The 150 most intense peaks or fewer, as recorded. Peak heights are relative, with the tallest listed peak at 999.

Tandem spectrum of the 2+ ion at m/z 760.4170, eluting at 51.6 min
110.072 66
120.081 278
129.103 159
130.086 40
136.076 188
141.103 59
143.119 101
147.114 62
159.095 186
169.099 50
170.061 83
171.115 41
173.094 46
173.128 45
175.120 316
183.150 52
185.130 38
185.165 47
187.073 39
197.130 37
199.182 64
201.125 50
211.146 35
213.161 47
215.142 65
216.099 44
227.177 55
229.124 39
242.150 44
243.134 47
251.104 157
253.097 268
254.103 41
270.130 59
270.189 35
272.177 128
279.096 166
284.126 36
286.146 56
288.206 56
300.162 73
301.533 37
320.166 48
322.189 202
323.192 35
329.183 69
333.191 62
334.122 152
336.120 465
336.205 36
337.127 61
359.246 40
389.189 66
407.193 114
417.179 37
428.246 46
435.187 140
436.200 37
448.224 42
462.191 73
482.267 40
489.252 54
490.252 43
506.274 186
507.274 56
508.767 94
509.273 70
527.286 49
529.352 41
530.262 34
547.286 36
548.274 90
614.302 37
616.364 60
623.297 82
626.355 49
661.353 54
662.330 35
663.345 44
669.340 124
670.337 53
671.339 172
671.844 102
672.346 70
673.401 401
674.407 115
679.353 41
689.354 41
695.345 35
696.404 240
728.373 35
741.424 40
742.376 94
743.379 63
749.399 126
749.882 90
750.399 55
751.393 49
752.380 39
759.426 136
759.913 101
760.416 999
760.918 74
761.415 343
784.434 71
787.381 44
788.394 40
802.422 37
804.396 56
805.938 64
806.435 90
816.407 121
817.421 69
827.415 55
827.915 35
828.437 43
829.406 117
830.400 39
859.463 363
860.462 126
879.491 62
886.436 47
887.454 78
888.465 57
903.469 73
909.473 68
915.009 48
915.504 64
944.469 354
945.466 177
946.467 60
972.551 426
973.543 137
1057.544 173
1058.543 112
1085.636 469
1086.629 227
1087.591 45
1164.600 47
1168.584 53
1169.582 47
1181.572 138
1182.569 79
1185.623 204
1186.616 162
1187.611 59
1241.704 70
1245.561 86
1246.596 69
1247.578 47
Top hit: DYGVLLE(cam)GSGLALR [likely, 75%]
Measured neutral mass: 1518.819 Da
Assigned peaks: 760.416 is precursor++ | 1085.636 is y10+ | 336.120 is b3+ | 972.551 is y9+ | 673.401 is y7+ | 859.463 is y8+ | 175.120 is y1+ | 136.076 is imm(Y) | 279.096 is b2+ | 251.104 is a2+ | 435.187 is b4+ | 860.462 is y8+ isotope | 829.406 is b7-H2O+ | 674.407 is y7+ isotope | 407.193 is a4+ | 548.274 is b5+ | 760.918 is precursor++ isotope | 1241.704 is y12+ | 329.183 is SGLA internal | 337.127 is b3+ isotope | 288.206 is y2+ | 661.353 is b6+ | 751.393 is precursor-H2O++ | 886.436 is b8-H2O+ | 242.150 is GLA internal | 529.352 is y5+ | 359.246 is y3+ | 417.179 is b4-H2O+ | 530.262 is b5-H2O+

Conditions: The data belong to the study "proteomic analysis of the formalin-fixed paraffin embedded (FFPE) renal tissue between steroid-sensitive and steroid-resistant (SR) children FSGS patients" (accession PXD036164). Organism(s): Homo sapiens. Conditions of this sample: material: kidney biopsy, formalin-fixed paraffin-embedded; clinical group: focal segmental glomerulosclerosis (children). Digestion was done with trypsin. Instrument: Q Exactive HF, HCD.